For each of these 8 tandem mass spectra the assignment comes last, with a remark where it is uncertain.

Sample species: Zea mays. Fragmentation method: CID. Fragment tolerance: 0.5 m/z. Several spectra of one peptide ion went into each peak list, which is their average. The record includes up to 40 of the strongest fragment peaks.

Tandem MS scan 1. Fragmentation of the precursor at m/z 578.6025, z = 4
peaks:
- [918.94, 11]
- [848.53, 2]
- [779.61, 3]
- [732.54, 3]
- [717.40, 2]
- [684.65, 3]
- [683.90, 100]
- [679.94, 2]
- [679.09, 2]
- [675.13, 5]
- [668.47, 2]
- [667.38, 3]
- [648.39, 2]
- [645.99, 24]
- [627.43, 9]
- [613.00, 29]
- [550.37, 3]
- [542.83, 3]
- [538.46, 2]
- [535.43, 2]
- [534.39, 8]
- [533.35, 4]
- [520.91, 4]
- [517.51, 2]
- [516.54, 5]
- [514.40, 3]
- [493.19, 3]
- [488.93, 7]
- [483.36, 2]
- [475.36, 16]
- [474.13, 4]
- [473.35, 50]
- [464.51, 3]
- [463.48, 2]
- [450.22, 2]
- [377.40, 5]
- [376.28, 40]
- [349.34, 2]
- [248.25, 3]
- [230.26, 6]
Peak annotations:
y1 +K[TMT6plex]	376.28
y2 +V	475.36
y5 +PYL	848.53
y6++ +P	473.35
b5++	514.40
b7++ +PE	627.43
b8++ +L	683.90
b12++	918.94
y1 M+1	377.40
Matches:
1. [TMT6plex]-K[TMT6plex]EDPVPELPPYLVK[TMT6plex] (99%)
Order not fixed by the main ion series: K1-V5, P6-E7, P10-L12

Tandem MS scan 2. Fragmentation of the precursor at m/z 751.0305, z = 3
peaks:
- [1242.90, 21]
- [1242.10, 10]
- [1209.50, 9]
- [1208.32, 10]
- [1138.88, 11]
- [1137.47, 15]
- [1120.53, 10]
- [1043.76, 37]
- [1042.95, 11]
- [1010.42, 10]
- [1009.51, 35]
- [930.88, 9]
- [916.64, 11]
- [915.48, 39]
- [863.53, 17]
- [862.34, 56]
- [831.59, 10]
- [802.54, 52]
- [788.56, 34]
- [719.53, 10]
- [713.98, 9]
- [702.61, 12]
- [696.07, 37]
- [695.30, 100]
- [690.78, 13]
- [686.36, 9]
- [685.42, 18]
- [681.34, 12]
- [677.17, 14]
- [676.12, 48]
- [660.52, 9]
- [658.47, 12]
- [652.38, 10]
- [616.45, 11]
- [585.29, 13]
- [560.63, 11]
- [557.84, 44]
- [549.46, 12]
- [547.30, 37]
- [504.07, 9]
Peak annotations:
y4	547.30
y5 +E	676.12
y6 +W	862.34
y7 +F	1009.51
y8 +Q	1137.47
b4	616.45
b5 +W	802.54
b6 +L	915.48
b7 +Q	1043.76
b8++ +A	557.84
b9 +Q	1242.90
b10++ +F	695.30
b11++ +W	788.56
y8-NH3	1120.53
y5 M+1	677.17
y6 M+1	863.53
b6 M+1	916.64
y7 M+1	1010.42
Matches:
1. [TMT6plex]-GTIDWLQAQFWENNHY (99%)
Order not fixed by the main ion series: G1-D4, N13-Y16

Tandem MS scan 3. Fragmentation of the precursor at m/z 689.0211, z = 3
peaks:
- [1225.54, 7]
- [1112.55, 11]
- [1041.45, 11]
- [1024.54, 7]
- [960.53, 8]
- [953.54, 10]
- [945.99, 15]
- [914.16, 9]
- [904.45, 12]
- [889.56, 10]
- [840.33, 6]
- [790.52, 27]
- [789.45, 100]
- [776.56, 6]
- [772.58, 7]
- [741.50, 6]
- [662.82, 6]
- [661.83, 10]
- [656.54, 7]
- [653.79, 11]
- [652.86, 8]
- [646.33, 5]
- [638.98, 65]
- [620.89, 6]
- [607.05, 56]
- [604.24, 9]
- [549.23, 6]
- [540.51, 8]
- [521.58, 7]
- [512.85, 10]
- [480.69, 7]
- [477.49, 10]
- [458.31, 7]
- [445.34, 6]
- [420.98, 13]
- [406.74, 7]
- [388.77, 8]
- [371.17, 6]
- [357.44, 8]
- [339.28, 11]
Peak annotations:
y4	458.31
y7 +PYA	789.45
y8 +D	904.45
y9 +H	1041.45
y10 +A	1112.55
y11 +I	1225.54
b5	741.50
b5++	371.17
b6 +V	840.33
b6++	420.98
b7 +I	953.54
b7++	477.49
b10++ +AHD	638.98
b16++	945.99
y12-H2O++	653.79
b4 or y11-H2O++	604.24
y7 M+1	790.52
Matches:
1. [TMT6plex]-GLGM[Oxidation]HVIAHDPYAPADR (99%)
Order not fixed by the main ion series: G1-H5, P11-A13, P14-D16

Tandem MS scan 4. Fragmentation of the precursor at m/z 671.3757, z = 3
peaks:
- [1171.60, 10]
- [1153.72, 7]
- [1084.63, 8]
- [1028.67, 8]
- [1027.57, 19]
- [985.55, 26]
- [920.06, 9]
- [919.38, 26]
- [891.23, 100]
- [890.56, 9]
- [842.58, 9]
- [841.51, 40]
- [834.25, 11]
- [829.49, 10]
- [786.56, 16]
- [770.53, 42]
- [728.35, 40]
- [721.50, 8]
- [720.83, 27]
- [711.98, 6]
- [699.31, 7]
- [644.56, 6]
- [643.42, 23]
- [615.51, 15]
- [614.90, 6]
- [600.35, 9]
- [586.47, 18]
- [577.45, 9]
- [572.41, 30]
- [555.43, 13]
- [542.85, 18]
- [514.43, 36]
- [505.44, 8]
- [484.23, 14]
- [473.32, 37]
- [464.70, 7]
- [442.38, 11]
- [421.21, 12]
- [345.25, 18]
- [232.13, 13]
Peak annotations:
y2 +GR	232.13
y4 +QL	473.32
y5 +V	572.41
y6 +A	643.42
y7 +W	829.49
y9 +PT	1027.57
y9++	514.43
y10 +G	1084.63
y10++	542.85
y11 +S	1171.60
y11++	586.47
y13++ +LL	699.31
b5	728.35
b6 +L	841.51
b7++ +S	464.70
b8 +G	985.55
b12++	720.83
b13++ +V	770.53
b15++ +QL	891.23
b16++ +G	919.38
y5-NH3	555.43
y9-H2O++	505.44
y11-H2O	1153.72
y11-H2O++	577.45
b12-H2O++	711.98
y3 or b1	345.25
y16++ or b14++	834.25
y6 M+1	644.56
b6 M+1	842.58
y9 M+1	1028.67
Matches:
1. [TMT6plex]-DGVNLLSGPTWAVQLGR (99%)
Order not fixed by the main ion series: D1-N4, P9-T10, Q14-L15

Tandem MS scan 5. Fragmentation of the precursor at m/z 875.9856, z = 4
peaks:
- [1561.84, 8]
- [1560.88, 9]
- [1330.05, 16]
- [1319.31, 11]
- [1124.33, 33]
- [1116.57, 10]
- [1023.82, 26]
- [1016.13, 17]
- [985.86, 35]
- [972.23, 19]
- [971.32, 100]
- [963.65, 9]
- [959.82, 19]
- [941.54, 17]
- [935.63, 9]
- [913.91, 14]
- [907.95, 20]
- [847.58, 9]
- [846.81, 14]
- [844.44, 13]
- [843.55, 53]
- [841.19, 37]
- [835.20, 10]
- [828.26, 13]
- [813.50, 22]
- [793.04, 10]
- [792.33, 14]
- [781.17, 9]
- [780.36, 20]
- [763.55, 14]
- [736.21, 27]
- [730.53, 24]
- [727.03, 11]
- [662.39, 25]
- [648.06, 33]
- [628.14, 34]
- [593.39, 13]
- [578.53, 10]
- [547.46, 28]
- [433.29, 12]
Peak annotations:
y3 +NGK[TMT6plex]	547.46
y4 +D	662.39
y5 +T	763.55
y7 +VT	963.65
y13	1560.88
y14++ +K[TMT6plex]	959.82
y15++ +I	1016.13
y17++ +SE	1124.33
y21++	1330.05
b3 +[TMT6plex]-YTV	593.39
b4 +H	730.53
b5 +L	843.55
b8++ +PTN	578.53
b9++ +V	628.14
b13++	971.32
b13+++	648.06
b18+++	813.50
b20++ +TV	1319.31
b21+++ +T	913.91
b23+++ +TD	985.86
b24+++ or b7-H2O	1023.82
b5 M+1	844.44
y13 M+1	1561.84
Matches:
1. [TMT6plex]-YTVHLPTNVSEIK[TMT6plex]PGQDVTVTTDNGK[TMT6plex] (99%)
Order not fixed by the main ion series: Y1-V3, P6-N8, S10-E11, P14-V18, N24-K26

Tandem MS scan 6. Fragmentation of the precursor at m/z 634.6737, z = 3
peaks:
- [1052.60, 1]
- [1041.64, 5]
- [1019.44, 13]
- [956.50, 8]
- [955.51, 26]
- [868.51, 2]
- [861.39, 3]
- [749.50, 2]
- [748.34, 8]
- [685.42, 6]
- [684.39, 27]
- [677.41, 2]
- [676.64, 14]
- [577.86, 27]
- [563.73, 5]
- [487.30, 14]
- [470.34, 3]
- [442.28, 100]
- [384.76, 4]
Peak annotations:
y4	487.30
y6 +M[Oxidation]N	748.34
y7 +L	861.39
y9 +SA	1019.44
b5++	384.76
b6++ +D	442.28
b8 +SA	1041.64
b9++ +L	577.86
y4-NH3	470.34
y6 M+1	749.50
Matches:
1. [TMT6plex]-RPITADSALM[Oxidation]NPNTR (90%)
Order not fixed by the main ion series: R1-A5, S7-A8, M10-N11, P12-R15

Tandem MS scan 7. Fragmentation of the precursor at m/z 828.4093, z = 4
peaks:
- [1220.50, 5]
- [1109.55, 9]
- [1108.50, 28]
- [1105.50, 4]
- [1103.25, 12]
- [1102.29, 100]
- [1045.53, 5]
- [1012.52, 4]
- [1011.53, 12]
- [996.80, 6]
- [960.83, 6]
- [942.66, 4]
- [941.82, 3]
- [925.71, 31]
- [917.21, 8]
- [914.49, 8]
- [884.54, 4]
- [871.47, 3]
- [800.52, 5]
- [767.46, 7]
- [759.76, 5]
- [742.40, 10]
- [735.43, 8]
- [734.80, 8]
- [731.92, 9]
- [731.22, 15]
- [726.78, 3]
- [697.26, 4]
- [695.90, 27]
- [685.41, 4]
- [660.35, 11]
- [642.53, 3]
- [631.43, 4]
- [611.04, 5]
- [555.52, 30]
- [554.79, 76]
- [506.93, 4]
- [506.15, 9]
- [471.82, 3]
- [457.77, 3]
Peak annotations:
y5	631.43
y8 +PGE	914.49
y8++	457.77
y9 +P	1011.53
y9++	506.15
y10 +P	1108.50
y10++	554.79
y16++	925.71
y18++ +AA	996.80
b4	685.41
b5 +W	871.47
b6 +A	942.66
b7 +Y	1105.50
b9++ +DV	660.35
b10++ +A	695.90
b14++	917.21
b16++ +EQ	1045.53
b17++ +L	1102.29
y6-H2O	742.40
y9 M+1	1012.52
y10 M+1	1109.55
Matches:
1. [TMT6plex]-LNDLWAYDVAAGQWEQLPPPGEAC[Carbamidomethyl]QPR (99%)
Order not fixed by the main ion series: L1-L4, D8-V9, G12-W14, E15-Q16, P20-E22, A23-R27

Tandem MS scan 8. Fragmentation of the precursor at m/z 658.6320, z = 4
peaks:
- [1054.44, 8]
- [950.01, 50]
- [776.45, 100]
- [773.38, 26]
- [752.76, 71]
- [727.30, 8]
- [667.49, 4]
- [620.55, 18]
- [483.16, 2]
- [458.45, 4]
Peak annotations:
y8++	667.49
y13+++	620.55
b2 +[TMT6plex]-ID	458.45
b5 +VSE	773.38
b16++	950.01
b8-H2O	1054.44
b13-H2O++	776.45
b12-H2O++ or b12-NH3++	727.30
Matches:
1. [TMT6plex]-IDVSEPDSILATVEEAK[TMT6plex]K[TMT6plex] (60%)
2. none of these (40%)